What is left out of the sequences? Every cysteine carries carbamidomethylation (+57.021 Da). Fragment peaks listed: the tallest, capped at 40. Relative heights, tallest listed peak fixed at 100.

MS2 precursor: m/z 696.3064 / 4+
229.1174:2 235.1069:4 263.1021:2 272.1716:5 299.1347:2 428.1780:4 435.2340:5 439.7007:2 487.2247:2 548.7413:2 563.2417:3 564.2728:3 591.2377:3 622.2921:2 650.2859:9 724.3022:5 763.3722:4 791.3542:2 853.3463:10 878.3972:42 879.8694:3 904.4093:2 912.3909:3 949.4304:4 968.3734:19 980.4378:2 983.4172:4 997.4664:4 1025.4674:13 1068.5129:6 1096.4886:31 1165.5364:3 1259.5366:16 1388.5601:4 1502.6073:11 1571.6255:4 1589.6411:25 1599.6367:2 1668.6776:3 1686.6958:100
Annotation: 272.1716 [y2+], 435.2340 [y3+], 564.2728 [y4+], 724.3022 [y5+], 853.3463 [y6+], 968.3734 [y7+], 548.7413 [y8++], 1259.5366 [y9+], 1388.5601 [y10+], 1502.6073 [y11+], 1589.6411 [y12+], 1686.6958 [y13+], 487.2247 [b4+], 650.2859 [b5+], 763.3722 [b6+], 878.3972 [b7+], 439.7007 [b7++], 1025.4674 [b8+], 1096.4886 [b9+], 1571.6255 [y12-H2O+], 1668.6776 [y13-H2O+], 235.1069 [b4-H2O++], 622.2921 [a5+], 997.4664 [a8+], 229.1174 [internal-LD], 263.1021 [internal-DF], 299.1347 [internal-PSN], 428.1780 [internal-PSNE], 591.2377 [internal-PSNEY]
Possible sequences:
- SNREYLDFAPSNEYKDECEYPR - firm, 99%
Molecular formula: C120H172N32O43S; Precursor mass error: -0.4 ppm; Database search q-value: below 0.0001

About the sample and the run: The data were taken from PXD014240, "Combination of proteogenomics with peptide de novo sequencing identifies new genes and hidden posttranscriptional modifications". The sample originates from Sordaria macrospora. Proteins were proteolysed with trypsin.